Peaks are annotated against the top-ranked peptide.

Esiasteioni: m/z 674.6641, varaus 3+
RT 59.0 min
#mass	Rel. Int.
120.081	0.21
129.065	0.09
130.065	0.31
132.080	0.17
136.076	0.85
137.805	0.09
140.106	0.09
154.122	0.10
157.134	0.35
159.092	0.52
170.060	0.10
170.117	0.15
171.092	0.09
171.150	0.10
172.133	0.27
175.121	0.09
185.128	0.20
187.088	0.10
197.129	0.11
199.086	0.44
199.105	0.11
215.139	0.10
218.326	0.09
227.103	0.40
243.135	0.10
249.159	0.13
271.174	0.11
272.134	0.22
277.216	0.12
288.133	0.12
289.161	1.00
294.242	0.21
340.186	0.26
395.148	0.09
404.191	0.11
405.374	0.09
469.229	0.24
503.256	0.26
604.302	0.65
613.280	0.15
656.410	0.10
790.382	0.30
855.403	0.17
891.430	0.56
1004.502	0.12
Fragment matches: 289.161: y2, 136.076: imm. Y, 604.302: y5, 891.430: y7, 159.092: imm. W, 227.103: internal PE, 157.134: a2, 790.382: y6, 503.256: y4, 340.186: internal PEL, 469.229: internal PELE, 272.134: y2-NH3, 185.128: b2, 855.403: b8, 613.280: b6, 288.133: internal TW, 1004.502: y8, 404.191: y3, 197.129: internal IT-H2O, 215.139: internal IT, 243.135: internal EL, 175.121: y1
What it could be:
1. IASDPELEYITWTVDNR - 0.99
Modifications: none | Chemical formula: C90H136N22O31 | Theoretical neutral mass: 2020.9742 Da | Precursor error: -1.8 ppm | Backbone bonds with an ion: 11 of 16 | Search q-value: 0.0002 | Measured neutral mass: 2020.970 Da

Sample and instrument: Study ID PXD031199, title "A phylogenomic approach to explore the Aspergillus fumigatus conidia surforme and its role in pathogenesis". The sample: material: conidial surface peptides (trypsin shaving); medium: potato dextrose agar. Cleaved with trypsin. Analysis was carried out on Q Exactive HF.